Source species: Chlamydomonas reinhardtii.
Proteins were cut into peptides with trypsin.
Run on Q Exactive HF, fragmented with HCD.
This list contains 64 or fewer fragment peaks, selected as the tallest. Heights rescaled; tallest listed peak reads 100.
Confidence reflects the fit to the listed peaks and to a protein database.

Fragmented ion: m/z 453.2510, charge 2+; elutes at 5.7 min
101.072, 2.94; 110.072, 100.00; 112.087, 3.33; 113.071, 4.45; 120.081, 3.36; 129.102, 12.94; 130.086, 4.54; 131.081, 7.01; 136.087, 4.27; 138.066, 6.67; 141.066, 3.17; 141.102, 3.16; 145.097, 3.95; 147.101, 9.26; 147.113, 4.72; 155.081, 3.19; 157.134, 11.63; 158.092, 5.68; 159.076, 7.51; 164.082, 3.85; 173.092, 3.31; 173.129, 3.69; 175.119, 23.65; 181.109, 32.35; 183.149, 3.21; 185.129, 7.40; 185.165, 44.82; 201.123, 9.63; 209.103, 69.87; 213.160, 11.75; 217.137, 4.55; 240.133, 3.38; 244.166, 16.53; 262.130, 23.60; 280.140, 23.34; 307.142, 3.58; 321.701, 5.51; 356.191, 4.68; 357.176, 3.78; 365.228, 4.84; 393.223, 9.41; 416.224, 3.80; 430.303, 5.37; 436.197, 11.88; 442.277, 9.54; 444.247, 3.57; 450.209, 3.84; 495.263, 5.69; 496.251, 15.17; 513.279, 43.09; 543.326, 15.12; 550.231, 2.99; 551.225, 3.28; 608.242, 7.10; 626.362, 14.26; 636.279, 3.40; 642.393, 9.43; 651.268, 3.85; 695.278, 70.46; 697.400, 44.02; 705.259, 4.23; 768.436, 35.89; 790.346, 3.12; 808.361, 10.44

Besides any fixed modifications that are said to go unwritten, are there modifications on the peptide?
None.

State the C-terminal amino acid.
That is arginine (R).

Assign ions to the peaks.
175.119: y1
416.224: y4
513.279: y5
626.362: y6
697.400: y7
768.436: y8
209.103: b2
280.140: b3
393.223: b4
158.092: y1-NH3
495.263: y5-H2O
496.251: y5-NH3
262.130: b3-H2O
181.109: a2
365.228: a4
444.247: p-H2O 2+
155.081: internal-PG
157.134: internal-AL-CO
185.129: internal-AL
110.072: Imm-H
112.087: Imm-R-NH3

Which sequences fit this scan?
* HAALPPGSR 99%
Likely interfering peptide: VLSGDC(cam)TR, 2+, precursor 454.22. Ions: b2 213.160, y3 436.197, y4 551.225, y5 608.242, y6 695.278, y7 808.361